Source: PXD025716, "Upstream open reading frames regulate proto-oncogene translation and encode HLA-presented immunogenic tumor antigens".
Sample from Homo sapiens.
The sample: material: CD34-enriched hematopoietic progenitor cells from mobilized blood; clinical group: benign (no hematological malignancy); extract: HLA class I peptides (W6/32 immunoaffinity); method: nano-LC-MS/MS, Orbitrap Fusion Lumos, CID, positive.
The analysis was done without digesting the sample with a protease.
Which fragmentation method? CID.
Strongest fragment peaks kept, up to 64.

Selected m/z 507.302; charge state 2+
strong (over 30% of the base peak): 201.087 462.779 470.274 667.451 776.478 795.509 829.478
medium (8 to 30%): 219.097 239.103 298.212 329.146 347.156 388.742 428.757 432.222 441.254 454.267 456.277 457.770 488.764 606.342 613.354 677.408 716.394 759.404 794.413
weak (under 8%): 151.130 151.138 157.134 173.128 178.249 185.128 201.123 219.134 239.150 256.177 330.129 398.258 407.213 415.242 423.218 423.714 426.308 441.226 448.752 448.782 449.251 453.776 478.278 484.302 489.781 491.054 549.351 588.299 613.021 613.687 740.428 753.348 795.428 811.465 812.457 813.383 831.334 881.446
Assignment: ALLKQIQEA
Confidence: 0.99
Modifications: none; Theoretical neutral mass: 1012.5917 Da; Share of listed intensity explained: 48%; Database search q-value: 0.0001; Source protein: Inhibitor of growth protein 4 (ING4, Q9UNL4); Protein positions: 63-71; Measured neutral mass: 1012.589 Da; Order not shown by the fragments: A1-L2, Q5-I6
What each peak is: 462.779 b8(2+); 795.509 b7; 667.451 b6; 201.087 y2-H2O; 829.478 y7; 716.394 y6; 347.156 y3; 454.267 b8-NH3(2+); 219.097 y2; 329.146 y3-H2O; 298.212 b3; 588.299 y5; 398.258 b7(2+); 185.128 b2; 812.457 y7-NH3; 415.242 y7(2+); 157.134 a2; 811.465 y7-H2O; 330.129 y3-NH3; 453.776 b8-H2O(2+); 426.308 b4